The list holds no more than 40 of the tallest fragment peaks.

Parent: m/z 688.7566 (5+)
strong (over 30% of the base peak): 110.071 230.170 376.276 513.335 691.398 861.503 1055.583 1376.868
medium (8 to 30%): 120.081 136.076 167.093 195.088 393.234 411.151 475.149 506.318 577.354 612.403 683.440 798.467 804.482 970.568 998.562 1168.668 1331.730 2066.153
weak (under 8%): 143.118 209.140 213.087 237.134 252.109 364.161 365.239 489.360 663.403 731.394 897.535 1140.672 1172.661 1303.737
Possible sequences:
  (+229.16)-YIANLGHGLYPDM(+15.99)DPEHVGAFVDAVHK(+229.16): 99%
Theoretical neutral mass: 3438.7436 Da; Mass error: +0.9 ppm; Intensity explained: 91%; Cleavages seen: 17 of 26; Source protein: Uroporphyrinogen decarboxylase (UROD, P06132); Residues: 333-359; Order not fixed by the main ion series: P11-V18, G19-F21
Assigned peaks:
mz,ion
110.071,imm(H)
513.335,y2
376.276,y1
1055.583,b8
861.503,b6
230.170,whole tag
691.398,b4
1168.668,b9
136.076,imm(Y)
998.562,b7
120.081,imm(F)
577.354,b3
804.482,b5
393.234,b1
798.467,y5
506.318,b2
195.088,internal GH
1331.730,b10
970.568,a7
167.093,internal GH-CO
475.149,internal PDM(+15.99)D
683.440,y4
612.403,y3
364.161,internal PEH
1140.672,a9
209.140,internal HV-CO
1172.661,y9
237.134,internal HV
213.087,internal PD
252.109,internal GHG
1303.737,a10
365.239,a1
897.535,y6
663.403,a4

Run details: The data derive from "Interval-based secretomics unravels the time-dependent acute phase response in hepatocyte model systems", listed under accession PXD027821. The sample derives from Homo sapiens. Sample details: material: secretome (cell culture supernatant). The protein sample was treated with trypsin for digestion. Instrument used: Q Exactive.